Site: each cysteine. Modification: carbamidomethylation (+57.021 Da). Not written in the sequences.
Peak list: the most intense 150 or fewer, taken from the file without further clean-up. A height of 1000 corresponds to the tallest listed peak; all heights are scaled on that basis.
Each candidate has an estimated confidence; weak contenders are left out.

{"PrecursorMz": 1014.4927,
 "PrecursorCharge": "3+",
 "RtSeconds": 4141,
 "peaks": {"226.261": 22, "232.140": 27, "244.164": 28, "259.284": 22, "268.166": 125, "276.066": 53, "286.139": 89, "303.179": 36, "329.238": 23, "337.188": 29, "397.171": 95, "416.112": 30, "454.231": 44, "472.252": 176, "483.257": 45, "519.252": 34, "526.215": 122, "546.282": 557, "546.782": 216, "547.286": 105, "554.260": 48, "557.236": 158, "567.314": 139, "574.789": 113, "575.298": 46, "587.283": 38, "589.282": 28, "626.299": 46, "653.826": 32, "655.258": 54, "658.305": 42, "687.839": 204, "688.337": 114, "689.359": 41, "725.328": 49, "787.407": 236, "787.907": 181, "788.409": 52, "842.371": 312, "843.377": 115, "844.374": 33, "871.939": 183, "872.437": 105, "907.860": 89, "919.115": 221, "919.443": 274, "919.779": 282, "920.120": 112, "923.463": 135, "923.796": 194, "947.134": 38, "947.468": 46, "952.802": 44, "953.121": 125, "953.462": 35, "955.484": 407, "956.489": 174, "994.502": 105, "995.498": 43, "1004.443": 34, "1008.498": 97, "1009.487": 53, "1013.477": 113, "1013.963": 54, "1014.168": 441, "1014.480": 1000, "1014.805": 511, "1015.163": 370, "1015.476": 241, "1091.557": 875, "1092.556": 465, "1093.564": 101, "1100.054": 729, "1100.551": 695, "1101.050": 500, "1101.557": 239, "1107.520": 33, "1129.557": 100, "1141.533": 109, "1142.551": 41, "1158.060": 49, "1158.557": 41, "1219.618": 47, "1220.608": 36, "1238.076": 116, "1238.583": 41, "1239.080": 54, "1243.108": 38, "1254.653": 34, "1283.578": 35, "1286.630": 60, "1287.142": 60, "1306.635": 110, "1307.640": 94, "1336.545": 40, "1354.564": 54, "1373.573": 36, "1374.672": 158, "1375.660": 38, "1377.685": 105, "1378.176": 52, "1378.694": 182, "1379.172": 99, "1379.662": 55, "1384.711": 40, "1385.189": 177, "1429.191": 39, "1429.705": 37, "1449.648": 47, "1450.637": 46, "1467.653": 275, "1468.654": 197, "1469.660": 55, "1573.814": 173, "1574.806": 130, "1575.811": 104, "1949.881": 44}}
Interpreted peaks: y2 = 232.140; PVA internal = 268.166; CD internal = 276.066; b3 = 286.139; y3 = 303.179; b5 = 454.231; PVASQ internal = 483.257; y5 = 519.252; y10++ = 546.282; y10++ 13C = 546.782; y10++ 13C2 = 547.286; PALCD internal = 557.236; b6 = 567.314; PPACSL internal = 626.299; y12++ = 653.826; y15++ = 787.407; y15++ 13C = 787.907; y15++ 13C2 = 788.409; b8 = 842.371; b8 13C = 843.377; b8 13C2 = 844.374; y26+++ = 919.115; y26+++ 13C = 919.443; y26+++ 13C2 = 919.779; y26+++ 13C3 = 920.120; y27+++ = 952.802; y9 = 994.502; y9 13C = 995.498; precursor-NH3+++ = 1008.498; y10 = 1091.557; y10 13C = 1092.556; y10 13C2 = 1093.564; y21++ = 1100.054; y21++ 13C = 1100.551; y21++ 13C2 = 1101.050; y21++ 13C3 = 1101.557; b11 = 1107.520; y11 = 1219.618; y12 = 1306.635; y12 13C = 1307.640; b13-H2O = 1336.545; b13 = 1354.564; y13 = 1377.685; y13 13C = 1378.694; b14-H2O = 1449.648; b14 = 1467.653; b14 13C = 1468.654; b14 13C2 = 1469.660; y15 = 1573.814; y15 13C = 1574.806; y15 13C2 = 1575.811; b19 = 1949.881
Possible peptides:
- SPTPALCDPPACSLPVASQPPQHLSEAGR via the M+1 peak (prob. 90%)
Modifications: only the fixed ones
Elemental formula: C129H206N38O43S2
Matched intensity: 56%
Order not fixed by the main ion series: S1-P2, P4-A5, C7-D8, P9-A11, C12-S13, P15-V16, P21-L24, S25-E26, G28-R29

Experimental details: Species of origin: Homo sapiens. Sample conditions: strain: U2OS; treatment: hydroxyurea; time: 2 h; extract: His10-SUMO-2 conjugate purification (denaturing). Peptides were produced with trypsin as the protease. Frag. method: HCD.